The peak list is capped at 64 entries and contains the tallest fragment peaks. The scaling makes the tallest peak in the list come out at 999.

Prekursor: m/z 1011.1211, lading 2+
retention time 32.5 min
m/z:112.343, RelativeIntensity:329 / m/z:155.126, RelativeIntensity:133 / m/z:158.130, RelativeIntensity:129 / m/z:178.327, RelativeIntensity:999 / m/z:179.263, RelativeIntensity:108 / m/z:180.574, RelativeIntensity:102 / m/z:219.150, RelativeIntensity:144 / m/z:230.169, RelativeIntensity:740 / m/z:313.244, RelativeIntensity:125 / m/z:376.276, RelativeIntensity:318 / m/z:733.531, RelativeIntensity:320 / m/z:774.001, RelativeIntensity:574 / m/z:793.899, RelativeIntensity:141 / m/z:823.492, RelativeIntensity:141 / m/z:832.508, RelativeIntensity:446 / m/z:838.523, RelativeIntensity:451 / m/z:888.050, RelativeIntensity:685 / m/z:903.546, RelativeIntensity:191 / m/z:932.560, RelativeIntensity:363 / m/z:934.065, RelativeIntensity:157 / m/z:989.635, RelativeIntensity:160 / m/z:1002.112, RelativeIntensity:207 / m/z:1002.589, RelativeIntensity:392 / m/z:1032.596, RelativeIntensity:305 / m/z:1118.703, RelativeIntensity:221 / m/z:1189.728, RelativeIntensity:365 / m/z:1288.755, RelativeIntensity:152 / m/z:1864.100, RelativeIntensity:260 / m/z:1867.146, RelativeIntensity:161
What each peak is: 230.169 cleaved tag, 888.050 y9²⁺, 774.001 y7²⁺, 838.523 y8²⁺, 832.508 b5, 1002.589 parent-NH3²⁺, 1189.728 y6, 733.531 y2, 376.276 y1, 1032.596 b7, 1118.703 y5, 1002.112 parent-H2O²⁺, 903.546 b6, 989.635 y4, 219.150 a2, 823.492 b10²⁺
Proposed peptide: FVVEK[+229.1629]AEQQK[+229.1629]K[+229.1629], very high
Calculated mass: 2020.2289 Da
Error: -0.6 ppm
Explained intensity: 64%
Bond coverage: 8 of 10
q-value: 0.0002
Protein match: Prohibitin 1 (PHB1, P35232)
Position in protein: 198-208
Order not fixed by the main ion series: F1-V2

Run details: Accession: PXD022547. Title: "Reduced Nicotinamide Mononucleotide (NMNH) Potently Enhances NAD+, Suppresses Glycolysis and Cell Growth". The biological source of the sample is Homo sapiens. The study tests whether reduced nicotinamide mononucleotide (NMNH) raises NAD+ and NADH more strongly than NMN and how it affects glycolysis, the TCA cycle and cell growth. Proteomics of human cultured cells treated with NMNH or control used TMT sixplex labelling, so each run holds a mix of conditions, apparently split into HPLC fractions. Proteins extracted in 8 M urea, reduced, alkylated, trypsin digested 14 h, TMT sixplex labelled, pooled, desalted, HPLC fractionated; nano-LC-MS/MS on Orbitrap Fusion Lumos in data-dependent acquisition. Sample details: material: cultured cells. Proteins were cut into peptides with trypsin. Precursors were fragmented using HCD; instrument: Orbitrap Fusion Lumos.